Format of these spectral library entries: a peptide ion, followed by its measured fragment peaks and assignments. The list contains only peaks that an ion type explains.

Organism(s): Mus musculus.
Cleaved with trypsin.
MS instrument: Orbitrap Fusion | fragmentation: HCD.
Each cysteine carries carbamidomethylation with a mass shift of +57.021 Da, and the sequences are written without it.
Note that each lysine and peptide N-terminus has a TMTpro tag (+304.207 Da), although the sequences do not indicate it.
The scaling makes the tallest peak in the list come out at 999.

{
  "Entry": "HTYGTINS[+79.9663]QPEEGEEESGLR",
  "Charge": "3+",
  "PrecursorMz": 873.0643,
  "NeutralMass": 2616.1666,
  "ms2": [[175.119,100,"y1"],[199.108,143,"int(PE-CO)"],[227.103,110,"int(PE)"],[272.165,93,"b2++"],[356.145,91,"int(PEE)"],[382.207,165,"b4++"],[423.725,485,"b5-H2O++"],[432.730,365,"b5++"],[442.273,265,"b1"],[543.321,135,"b2"],[546.294,208,"b7++"],[580.808,245,"b8-H3PO4++"],[616.277,153,"y11++"],[644.837,87,"b9-H3PO4++"],[706.383,135,"b3"],[819.390,119,"y7"],[846.445,115,"b5-H2O"],[864.457,211,"b5"],[876.405,452,"y8"],[977.540,123,"b6"],[987.441,118,"y9-H2O"],[1005.449,205,"y9"],[1091.578,150,"b7"],[1134.493,187,"y10"],[1231.542,999,"y11"],[1428.614,129,"y13-H3PO4"],[1542.655,125,"y14-H3PO4"]]
}
Confidence: 99%